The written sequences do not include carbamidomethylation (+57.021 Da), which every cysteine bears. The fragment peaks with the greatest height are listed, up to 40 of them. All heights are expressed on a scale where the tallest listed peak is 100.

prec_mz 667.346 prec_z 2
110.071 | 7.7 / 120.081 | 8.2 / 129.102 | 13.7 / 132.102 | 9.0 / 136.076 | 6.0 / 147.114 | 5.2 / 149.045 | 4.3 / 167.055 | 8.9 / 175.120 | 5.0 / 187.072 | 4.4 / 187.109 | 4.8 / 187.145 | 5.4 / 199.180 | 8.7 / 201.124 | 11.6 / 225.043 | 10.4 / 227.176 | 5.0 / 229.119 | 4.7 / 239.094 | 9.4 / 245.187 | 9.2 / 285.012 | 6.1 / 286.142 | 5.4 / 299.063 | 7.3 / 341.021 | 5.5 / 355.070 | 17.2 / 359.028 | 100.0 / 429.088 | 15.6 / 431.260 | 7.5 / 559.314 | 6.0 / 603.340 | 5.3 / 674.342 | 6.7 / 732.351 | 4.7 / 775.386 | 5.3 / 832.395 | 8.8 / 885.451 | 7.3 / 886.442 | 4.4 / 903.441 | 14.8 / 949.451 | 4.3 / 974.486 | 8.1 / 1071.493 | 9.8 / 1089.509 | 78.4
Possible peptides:
1) SKTIEDTGAADIL (confidence 99%)
Modified residues: none; Theoretical neutral mass: 1332.6773 Da; Matched intensity: 34%; Protein match: Peptidase A1 domain-containing protein (SMACR_03889, A0A8S8ZQ20); Position in protein: 136-148; Specificity: one end was not made by the enzyme; Order taken from the database: S1-E5
Identified fragments: 132.102: y1, 227.176: y2-18, 245.187: y2, 559.314: b5, 674.342: b6, 775.386: b7, 832.395: b8, 903.441: b9, 974.486: b10, 1071.493: b11-18, 1089.509: b11

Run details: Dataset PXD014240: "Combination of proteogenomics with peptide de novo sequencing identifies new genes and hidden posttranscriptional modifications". Organism: Sordaria macrospora. Sample conditions: strain: R19027 (wild type); genotype: wild type; genome: PRJNA391581; material: mycelium; time: 7 days; medium: BMM liquid medium; method: trypsin digestion, pH 8. Digested with trypsin.